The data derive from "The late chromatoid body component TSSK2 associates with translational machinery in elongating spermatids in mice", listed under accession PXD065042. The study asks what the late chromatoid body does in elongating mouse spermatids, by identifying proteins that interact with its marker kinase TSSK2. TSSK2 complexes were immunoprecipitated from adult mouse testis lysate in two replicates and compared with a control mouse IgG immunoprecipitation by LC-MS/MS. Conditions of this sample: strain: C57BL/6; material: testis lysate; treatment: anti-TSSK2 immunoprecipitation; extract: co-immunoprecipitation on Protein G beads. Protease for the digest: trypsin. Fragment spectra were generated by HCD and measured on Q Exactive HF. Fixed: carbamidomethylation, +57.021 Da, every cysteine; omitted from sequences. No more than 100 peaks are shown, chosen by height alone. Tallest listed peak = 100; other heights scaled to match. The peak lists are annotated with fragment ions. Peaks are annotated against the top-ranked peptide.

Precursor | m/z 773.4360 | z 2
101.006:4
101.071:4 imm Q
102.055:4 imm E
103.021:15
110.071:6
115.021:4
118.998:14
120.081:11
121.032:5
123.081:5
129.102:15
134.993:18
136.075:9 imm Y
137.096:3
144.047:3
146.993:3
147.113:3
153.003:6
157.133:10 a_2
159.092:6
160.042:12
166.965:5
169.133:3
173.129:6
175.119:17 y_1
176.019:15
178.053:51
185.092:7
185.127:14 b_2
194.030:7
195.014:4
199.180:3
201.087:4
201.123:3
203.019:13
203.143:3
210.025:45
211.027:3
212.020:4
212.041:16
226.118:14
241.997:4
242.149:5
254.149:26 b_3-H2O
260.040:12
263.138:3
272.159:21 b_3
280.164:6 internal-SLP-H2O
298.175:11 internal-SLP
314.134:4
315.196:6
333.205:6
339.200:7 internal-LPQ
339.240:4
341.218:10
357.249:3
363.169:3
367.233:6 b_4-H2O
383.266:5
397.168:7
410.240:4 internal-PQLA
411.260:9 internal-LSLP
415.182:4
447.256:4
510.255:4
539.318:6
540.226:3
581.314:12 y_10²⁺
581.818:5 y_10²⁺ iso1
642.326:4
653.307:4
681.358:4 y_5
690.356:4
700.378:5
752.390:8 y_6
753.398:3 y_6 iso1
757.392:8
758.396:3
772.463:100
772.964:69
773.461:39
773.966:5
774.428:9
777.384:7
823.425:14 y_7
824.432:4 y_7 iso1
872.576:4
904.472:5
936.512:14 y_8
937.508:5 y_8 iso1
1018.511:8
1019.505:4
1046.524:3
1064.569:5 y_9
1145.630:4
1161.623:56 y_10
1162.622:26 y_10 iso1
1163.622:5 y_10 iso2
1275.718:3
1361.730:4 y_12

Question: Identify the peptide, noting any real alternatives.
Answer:
1. ALSLPQLAATYLER (prob. 99%)

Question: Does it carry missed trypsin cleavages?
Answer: No site was missed.

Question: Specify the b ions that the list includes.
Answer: b2 and b3.